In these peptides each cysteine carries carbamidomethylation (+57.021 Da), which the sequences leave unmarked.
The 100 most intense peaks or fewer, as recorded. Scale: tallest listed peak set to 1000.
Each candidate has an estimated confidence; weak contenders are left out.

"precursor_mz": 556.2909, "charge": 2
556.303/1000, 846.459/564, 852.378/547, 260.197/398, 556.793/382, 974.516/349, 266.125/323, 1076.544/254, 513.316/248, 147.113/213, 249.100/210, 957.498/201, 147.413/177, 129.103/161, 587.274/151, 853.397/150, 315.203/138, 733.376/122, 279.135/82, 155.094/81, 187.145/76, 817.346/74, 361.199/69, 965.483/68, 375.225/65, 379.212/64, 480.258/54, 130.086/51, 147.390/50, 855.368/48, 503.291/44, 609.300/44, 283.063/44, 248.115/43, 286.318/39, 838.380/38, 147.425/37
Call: HQLTEQDLK (99%)
Molecular formula: C47H78N14O17
Monoisotopic mass: 1110.5669 Da
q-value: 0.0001
Measured neutral mass: 1110.567 Da
Stretches of unproven order: none
Assignments: y1 +K = 147.113; y2 +L = 260.197; y3 +D = 375.225; y4 +Q = 503.291; y6 +TE = 733.376; y7 +L = 846.459; y8 +Q = 974.516; b2 +HQ = 266.125; b3 +L = 379.212; b4 +T = 480.258; b5 +E = 609.300; b7 +QD = 852.378; b8 +L = 965.483; y1-18 = 129.103; y1-17 = 130.086; y8-17 = 957.498; b2-18 = 248.115; b2-17 = 249.100; b3-18 = 361.199

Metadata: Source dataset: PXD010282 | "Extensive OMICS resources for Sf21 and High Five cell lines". The study covers Spodoptera frugiperda and Trichoplusia ni. Conditions of this sample: strain: High Five; material: cells; extract: tryptic peptides, high pH reversed-phase prefractionated; method: MaxQuant Andromeda peak list, HCD FTMS. The protease used was trypsin. Fragments with a clear isotope pattern were recalculated as singly charged ions.